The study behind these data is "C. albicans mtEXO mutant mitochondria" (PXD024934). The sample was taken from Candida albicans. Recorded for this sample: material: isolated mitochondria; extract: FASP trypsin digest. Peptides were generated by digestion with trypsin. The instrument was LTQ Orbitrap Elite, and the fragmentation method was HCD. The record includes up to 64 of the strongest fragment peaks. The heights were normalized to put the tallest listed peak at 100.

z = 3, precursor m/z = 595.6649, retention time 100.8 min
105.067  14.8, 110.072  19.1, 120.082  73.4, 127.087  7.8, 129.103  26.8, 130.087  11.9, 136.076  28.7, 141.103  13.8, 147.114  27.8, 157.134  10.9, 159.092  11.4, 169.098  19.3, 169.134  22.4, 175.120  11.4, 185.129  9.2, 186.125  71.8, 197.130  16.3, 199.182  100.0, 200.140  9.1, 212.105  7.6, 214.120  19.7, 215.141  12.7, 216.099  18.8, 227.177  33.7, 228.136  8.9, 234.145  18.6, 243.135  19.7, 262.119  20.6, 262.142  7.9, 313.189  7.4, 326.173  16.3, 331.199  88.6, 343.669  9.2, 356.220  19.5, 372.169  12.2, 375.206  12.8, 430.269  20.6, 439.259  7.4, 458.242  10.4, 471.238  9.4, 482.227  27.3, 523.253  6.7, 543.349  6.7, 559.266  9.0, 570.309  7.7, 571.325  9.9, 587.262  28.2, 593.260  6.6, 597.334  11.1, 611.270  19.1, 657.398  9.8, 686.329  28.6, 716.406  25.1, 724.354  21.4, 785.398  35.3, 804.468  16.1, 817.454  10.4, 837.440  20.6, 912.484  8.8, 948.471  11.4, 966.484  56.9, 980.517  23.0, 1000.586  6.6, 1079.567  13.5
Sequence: SQAYHVVPVFNIVPSK
Confidence: 99%
Molecular formula: C84H129N21O22; Calculated monoisotopic mass: 1783.9621 Da; Precursor mass error: +6.0 ppm; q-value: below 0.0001; Protein: SAM complex subunit (SAM50, A0A1D8PKC1); Protein positions: 139-154; Taxon: Candida albicans; Precursor neutral mass: 1783.973 Da; Order not fixed by the main ion series: S1-Q2, A3-H5, P8-V9
Fragment assignments:
105.067  14.8 (?), 110.072  19.1 (imm(H)), 120.082  73.4 (imm(F)), 127.087  7.8 (?), 129.103  26.8 (y1-H2O), 130.087  11.9 (y1-NH3), 136.076  28.7 (imm(Y)), 141.103  13.8 (?), 147.114  27.8 (y1), 157.134  10.9 (?), 159.092  11.4 (?), 169.098  19.3 (?), 169.134  22.4 (?), 175.120  11.4 (?), 185.129  9.2 (?), 186.125  71.8 (?), 197.130  16.3 (?), 199.182  100.0 (?), 200.140  9.1 (?), 212.105  7.6 (?), 214.120  19.7 (?), 215.141  12.7 (?), 216.099  18.8 (b2), 227.177  33.7 (?), 228.136  8.9 (?), 234.145  18.6 (y2), 243.135  19.7 (?), 262.119  20.6 (?), 262.142  7.9 (?), 313.189  7.4 (y3-H2O), 326.173  16.3 (?), 331.199  88.6 (y3), 343.669  9.2 (b6²⁺), 356.220  19.5 (?), 372.169  12.2 (AYH internal), 375.206  12.8 (FNI internal), 430.269  20.6 (y4), 439.259  7.4 (?), 458.242  10.4 (PVFN internal), 471.238  9.4 (AYHV internal), 482.227  27.3 (?), 523.253  6.7 (?), 543.349  6.7 (y5), 559.266  9.0 (a5), 570.309  7.7 (?), 571.325  9.9 (PVFNI internal), 587.262  28.2 (b5), 593.260  6.6 (?), 597.334  11.1 (?), 611.270  19.1 (?), 657.398  9.8 (y6), 686.329  28.6 (b6), 716.406  25.1 (?), 724.354  21.4 (?), 785.398  35.3 (b7), 804.468  16.1 (y7), 817.454  10.4 (?), 837.440  20.6 (?), 912.484  8.8 (?), 948.471  11.4 (?), 966.484  56.9 (?), 980.517  23.0 (?), 1000.586  6.6 (y9), 1079.567  13.5 (?)